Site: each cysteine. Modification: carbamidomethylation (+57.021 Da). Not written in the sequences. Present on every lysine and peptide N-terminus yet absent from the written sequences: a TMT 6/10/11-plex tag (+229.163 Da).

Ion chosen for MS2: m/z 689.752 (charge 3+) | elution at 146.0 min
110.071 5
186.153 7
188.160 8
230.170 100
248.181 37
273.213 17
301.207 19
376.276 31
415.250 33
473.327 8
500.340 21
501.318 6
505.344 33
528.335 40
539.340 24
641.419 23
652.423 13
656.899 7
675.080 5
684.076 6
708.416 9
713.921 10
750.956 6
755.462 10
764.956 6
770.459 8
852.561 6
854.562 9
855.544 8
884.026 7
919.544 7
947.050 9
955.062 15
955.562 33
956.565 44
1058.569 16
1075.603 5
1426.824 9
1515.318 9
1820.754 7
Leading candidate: ANLINTSDKLYK, 99%
Modifications: only the fixed ones
Molecular formula: C85[13C]12H162N19[15N]3O26
Calculated monoisotopic mass: 2066.2344 Da
Explained intensity: 65%
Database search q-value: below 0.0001
From protein: Nebulin (Neb, A0A571BF58)
Residues: 2500-2511
Protein's organism: Mus musculus
Residues the ladder does not order: T6-D8
Fragment annotation: tag ion at 230.170; a1 at 273.213; b1 at 301.207; y1 at 376.276; b2 at 415.250; a3 at 500.340; y4^2+ at 505.344; b3 at 528.335; y2 at 539.340; b4 at 641.419; y3 at 652.423; y7^2+ at 656.899; precursor-NH3^3+ at 684.076; b9^2+ at 708.416; y8^2+ at 713.921; b5 at 755.462; b10^2+ at 764.956; y9^2+ at 770.459; y11^2+ at 884.026; b8 at 1058.569; y8 at 1426.824

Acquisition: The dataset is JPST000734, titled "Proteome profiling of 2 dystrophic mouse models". Sample origin: Mus musculus. Recorded for this sample: strain: C57BL/6 background; material: tibialis anterior muscle; health: mixed: healthy and Duchenne muscular dystrophy models; time: 16 weeks of age; multiplexed genotypes: wild type, mdx, mdx52 (3 mice each). Enzyme: trypsin. Acquisition: HCD on Q Exactive.